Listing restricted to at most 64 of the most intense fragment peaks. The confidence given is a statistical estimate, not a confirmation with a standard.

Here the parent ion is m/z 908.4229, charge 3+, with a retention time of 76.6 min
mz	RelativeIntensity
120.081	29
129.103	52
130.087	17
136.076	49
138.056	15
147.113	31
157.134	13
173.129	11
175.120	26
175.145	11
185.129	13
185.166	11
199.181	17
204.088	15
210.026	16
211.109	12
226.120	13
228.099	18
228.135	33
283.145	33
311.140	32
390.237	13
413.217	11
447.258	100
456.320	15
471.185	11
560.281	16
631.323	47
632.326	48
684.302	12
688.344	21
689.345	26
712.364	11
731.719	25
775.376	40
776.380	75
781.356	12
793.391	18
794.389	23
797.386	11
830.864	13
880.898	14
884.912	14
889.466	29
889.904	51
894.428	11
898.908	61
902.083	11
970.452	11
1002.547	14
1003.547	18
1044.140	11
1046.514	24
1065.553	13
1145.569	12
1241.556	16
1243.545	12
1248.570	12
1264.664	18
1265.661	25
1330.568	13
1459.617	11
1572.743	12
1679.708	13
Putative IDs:
1) VQSGM(+15.99)GLILQGYESGSEEEGEIHEK selected as M+1 (leaning)
2) VQSGM(+15.99)GLILQ(+0.98)GYESGSEEEGEIHEK (doubtful)
Deamidation and a 13C precursor both add about 1 Da.
Organism: Homo sapiens
Measured neutral mass: 2722.247 Da (M+1 peak)
Peak annotations (best match): 129.103 (y(1)-H2O) | 136.076 (immonium Y) | 228.135 (b(2)) | 147.113 (y(1)) | 130.087 (y(1)-NH3) | 1330.568 (y(12)) | 1679.708 (y(15)) | 1243.545 (y(11)) | 211.109 (b(2)-NH3) | 413.217 (y(3)) | 712.364 (y(6)) | 970.452 (y(8)) | 902.083 (prec-H2O+++) | 1459.617 (y(13))

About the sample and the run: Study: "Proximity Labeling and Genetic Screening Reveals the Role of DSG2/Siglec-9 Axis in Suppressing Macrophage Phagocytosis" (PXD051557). Organism(s): Homo sapiens. Enzyme used for proteolysis: trypsin. Note that the data were acquired on Q Exactive with HCD fragmentation.